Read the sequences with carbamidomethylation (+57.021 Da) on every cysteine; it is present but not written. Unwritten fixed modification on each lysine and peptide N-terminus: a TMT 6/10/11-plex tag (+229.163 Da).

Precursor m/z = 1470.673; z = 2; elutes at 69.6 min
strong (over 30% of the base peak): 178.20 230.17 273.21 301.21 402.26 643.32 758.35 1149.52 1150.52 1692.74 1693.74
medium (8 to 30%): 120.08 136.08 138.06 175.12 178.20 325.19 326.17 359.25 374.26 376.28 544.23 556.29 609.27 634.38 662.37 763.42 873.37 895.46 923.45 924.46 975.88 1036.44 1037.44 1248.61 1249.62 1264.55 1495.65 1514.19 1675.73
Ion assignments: F immonium 120.08, Y immonium 136.08, y1 175.12, intact tag 230.17, a1 273.21, b1 301.21, int(PLD) 326.17, a2 374.26, b2 402.26, int(PTTED) 544.23, y4 556.29, a4 634.38, y5 643.32, b4 662.37, y6 758.35, b5 763.42, y7 873.37, a6 895.46, b6 923.45, y8 1036.44, y8 M+1 1037.44, y9 1149.52, y9 M+1 1150.52, b9 1248.61, b9 M+1 1249.62, y10 1264.55, y14 1692.74, y14 M+1 1693.74
Proposed peptide: ATPYTCPLDPTTEDIYDDSFFSR
Probability correct: 0.99
Modifications: only the fixed ones; Theoretical neutral mass: 2939.3374 Da; Share of listed intensity explained: 77%; Residues the ladder does not order: P3-Y4, P7-D9, P10-E13, F20-S22

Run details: Organism: Mus musculus. Liver lysed in 8 M urea/TEAB, digested with LysC and trypsin, TMT 10-plex labelled, basic pH reverse-phase fractionation into 24 fractions, each run 2 h on Easy nLC 1200 with Orbitrap Fusion Lumos, HCD MS2. Sample details: run type: fraction series; material: liver; genotype: Hlcs floxed; time: 24 h fasted; tmt mix: eGFP-injected control and iCre-injected Hlcs liver knockout; fraction: 17. Protein cleavage by trypsin. Acquisition: HCD on Orbitrap Fusion Lumos.